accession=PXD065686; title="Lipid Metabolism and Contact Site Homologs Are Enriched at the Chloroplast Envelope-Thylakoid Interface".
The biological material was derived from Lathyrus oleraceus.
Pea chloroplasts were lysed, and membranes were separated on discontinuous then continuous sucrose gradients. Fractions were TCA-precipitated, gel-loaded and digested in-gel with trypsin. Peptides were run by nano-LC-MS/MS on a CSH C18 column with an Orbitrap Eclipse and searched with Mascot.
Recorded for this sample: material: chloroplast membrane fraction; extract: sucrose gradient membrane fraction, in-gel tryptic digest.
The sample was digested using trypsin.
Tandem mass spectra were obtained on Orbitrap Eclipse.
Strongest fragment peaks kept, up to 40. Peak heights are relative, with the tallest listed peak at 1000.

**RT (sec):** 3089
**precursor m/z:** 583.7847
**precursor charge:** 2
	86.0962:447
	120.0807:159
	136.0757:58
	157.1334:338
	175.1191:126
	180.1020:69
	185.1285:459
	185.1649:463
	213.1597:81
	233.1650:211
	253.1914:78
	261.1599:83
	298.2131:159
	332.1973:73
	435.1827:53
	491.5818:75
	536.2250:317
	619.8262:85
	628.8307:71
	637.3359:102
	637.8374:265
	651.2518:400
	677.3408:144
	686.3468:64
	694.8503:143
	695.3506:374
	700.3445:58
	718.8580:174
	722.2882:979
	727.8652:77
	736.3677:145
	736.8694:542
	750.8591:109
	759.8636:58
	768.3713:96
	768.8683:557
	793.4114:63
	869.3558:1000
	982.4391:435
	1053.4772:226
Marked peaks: y7 at 869.3558 | y6 at 722.2882 | b2 at 185.1285 | L/I immonium at 86.0962 | y8 at 982.4391 | y5 at 651.2518 | a2 at 157.1334 | y4 at 536.2250 | y9 at 1053.4772 | internal LF-28 at 233.1650 | b3 at 298.2131 | F immonium at 120.0807 | y1 at 175.1191 | internal LF at 261.1599 | internal ALF at 332.1973 | y7^2+ at 435.1827
Assignment: IALFADNSC(cam)R 50% or LALFADNSC(cam)R 50%
Leucine and isoleucine cannot be told apart here.
Observed mass: 1165.555 Da